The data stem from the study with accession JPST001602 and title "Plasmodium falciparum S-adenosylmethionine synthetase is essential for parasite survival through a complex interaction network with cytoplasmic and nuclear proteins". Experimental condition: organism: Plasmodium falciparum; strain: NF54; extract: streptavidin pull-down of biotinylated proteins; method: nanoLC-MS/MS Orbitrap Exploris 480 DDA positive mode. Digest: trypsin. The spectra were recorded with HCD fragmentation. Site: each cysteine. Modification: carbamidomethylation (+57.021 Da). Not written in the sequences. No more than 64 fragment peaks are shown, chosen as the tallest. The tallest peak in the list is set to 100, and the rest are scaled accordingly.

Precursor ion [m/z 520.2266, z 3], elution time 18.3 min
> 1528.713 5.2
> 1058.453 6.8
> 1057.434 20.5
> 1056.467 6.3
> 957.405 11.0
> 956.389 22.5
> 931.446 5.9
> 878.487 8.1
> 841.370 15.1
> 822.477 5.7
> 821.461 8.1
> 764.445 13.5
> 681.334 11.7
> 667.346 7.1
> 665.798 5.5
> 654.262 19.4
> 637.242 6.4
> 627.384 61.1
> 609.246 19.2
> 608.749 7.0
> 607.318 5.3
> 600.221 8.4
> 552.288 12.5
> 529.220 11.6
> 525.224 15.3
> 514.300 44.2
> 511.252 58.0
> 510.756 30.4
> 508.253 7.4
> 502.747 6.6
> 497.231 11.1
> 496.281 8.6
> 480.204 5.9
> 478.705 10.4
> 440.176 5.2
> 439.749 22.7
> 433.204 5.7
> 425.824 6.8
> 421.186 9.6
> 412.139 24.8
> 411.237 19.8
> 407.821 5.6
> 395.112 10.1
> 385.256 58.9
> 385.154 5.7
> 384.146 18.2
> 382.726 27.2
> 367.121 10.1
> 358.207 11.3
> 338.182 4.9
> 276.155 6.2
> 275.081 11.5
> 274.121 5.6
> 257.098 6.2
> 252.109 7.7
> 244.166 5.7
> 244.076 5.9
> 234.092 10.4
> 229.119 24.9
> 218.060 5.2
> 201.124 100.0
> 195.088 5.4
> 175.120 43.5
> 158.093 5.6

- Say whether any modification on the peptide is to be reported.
  Yes. Present: deamidation on N6.

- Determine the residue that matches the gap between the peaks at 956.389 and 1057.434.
  Gap 101.045: threonine (T), residue mass 101.048.

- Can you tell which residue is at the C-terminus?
  It is lysine (K).

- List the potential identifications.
  DIICTN[Deamidated]CEGHGGPK
Probability: 99%

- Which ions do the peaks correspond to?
  201.124 [a2], 229.119 [b2], 956.389 [y9], 1057.434 [y10], 609.246 [y11++], 841.370 [y8], 552.288 [y6], 681.334 [y7], 529.220 [y10++], 358.207 [y4], 478.705 [y9++], 421.186 [y8++], 600.221 [y11-H2O++], 252.109 [int. GHG], 244.166 [y2]

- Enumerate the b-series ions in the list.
  b2.